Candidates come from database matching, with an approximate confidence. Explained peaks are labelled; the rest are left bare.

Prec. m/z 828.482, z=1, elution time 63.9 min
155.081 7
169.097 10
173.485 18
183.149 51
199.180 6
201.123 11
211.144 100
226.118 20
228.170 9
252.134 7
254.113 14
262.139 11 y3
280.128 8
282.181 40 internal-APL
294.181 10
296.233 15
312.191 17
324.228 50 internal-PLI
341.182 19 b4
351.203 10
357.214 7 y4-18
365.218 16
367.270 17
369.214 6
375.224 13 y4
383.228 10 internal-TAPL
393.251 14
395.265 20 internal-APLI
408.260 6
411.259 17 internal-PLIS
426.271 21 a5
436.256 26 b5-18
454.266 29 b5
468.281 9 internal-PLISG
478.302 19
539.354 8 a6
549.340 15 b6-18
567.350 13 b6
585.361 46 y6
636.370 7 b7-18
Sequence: ATAPLISGV
Conf.: highly likely
Close rivals: DKPLIKD (less likely)
More than one peptide fits the precursor and some of the fragments.
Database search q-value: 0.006
Source protein: Protein transport protein Sec24B (SEC24B, O95487)
Protein positions: 473-481
Order not shown by the fragments: A1-A3, S7-V9

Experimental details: Species of origin: Homo sapiens. Undigested sample; no protease applied. The peptides were measured on Orbitrap Fusion.